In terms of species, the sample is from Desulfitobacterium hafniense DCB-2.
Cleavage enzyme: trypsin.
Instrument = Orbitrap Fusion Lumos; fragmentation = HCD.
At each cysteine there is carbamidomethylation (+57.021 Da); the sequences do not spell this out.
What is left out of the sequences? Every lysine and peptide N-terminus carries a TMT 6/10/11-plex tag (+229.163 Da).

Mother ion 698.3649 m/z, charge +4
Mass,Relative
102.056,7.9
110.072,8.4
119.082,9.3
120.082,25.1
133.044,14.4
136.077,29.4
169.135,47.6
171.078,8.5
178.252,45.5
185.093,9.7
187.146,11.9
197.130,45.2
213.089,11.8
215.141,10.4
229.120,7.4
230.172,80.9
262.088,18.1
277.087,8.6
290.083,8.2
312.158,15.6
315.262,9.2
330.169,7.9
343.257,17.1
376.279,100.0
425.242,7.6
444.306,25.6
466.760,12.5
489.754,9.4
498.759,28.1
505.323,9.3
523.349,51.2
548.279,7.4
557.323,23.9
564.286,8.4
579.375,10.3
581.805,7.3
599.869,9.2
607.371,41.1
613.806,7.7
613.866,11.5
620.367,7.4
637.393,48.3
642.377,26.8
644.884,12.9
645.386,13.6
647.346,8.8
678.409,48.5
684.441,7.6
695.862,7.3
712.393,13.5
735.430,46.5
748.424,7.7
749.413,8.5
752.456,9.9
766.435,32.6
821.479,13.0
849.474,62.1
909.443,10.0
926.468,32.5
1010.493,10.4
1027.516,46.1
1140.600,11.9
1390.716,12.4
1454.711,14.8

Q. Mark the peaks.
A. 376.279: y1 +K, 523.349: y2 +F, 637.393: y3 +N, 766.435: y4 +E, 926.468: y5 +C, 1027.516: y6 +T, 1140.600: y7 +I, 343.257: b1 +L, 444.306: b2 +T, 607.371: b3 +Y, 678.409: b4 +A, 735.430: b5 +G, 849.474: b6 +N, 1454.711: b11, 620.367: y3-NH3, 748.424: y4-H2O, 749.413: y4-NH3, 909.443: y5-NH3, 1010.493: y6-NH3, 1390.716: b11-CH4SO, 315.262: a1, 579.375: a3, 821.479: a6, 169.135: internal-PV-CO, 185.093: internal-DP-CO, 187.146: internal-TL-CO, 197.130: internal-PV, 213.089: internal-DP, 215.141: internal-TL, 229.120: internal-LD, 262.088: internal-NM[Oxidation], 277.087: internal-M[Oxidation]E, 290.083: internal-CE, 312.158: internal-DPV, 330.169: internal-TLD, 425.242: internal-LDPV, 102.056: imm E, 120.082: imm F, 133.044: imm C(cam), 136.077: imm Y, 230.172: intact tag

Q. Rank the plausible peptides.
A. LTYAGNM[Oxidation]ETLDPVITCENFK
Estimated probability: 99%
Other candidates: none close

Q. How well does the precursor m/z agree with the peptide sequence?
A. The mass error is +10.1 ppm, as the calculated m/z is 698.3578.

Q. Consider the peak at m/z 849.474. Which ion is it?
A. At m/z 849.474: b6, corresponding to the first 6 residues (LTYAGN), charge 1+.